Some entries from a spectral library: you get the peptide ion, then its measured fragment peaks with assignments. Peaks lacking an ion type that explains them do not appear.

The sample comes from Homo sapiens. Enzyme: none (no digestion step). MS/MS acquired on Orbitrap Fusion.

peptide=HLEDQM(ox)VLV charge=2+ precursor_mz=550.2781
{84.045, 3} Imm-E-H2O
{86.097, 20} Imm-L/I
{101.071, 2} Imm-Q
{110.072, 4} Imm-H
{118.087, 4} y1
{223.156, 2} a2
{231.173, 11} y2
{251.153, 6} b2
{385.665, 16} b6++
{495.225, 5} b4
{518.281, 2} parent-CH4SO++
{541.279, 3} parent-H2O++
{623.286, 21} b5
{706.322, 3} b6-CH4SO
{770.323, 25} b6
{841.396, 3} a7
{869.392, 100} b7
{982.478, 56} b8
P(correct): 0.99

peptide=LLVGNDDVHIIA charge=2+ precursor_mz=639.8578
{110.071, 3} Imm-H
{199.180, 11} a2
{203.139, 1} y2
{227.175, 8} b2
{453.280, 1} y4
{482.248, 1} b9++
{538.791, 1} b10++
{552.352, 1} y5
{953.471, 8} y9
{963.489, 4} b9
{1052.539, 18} y10
{1076.570, 1} b10
{1189.659, 10} b11
{1278.705, 100} parent
P(correct): 0.99

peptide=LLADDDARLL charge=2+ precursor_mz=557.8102
{86.096, 25} Imm-L/I
{199.181, 16} a2
{227.176, 10} b2
{245.186, 1} y2
{298.213, 1} b3
{472.324, 10} y4
{587.352, 4} y5
{685.352, 1} y6-NH3
{702.378, 7} y6
{800.376, 2} y7-NH3
{817.404, 14} y7
{870.431, 2} b8
{888.443, 58} y8
{983.518, 3} b9
{1001.527, 8} y9
{1114.608, 100} parent
P(correct): 0.99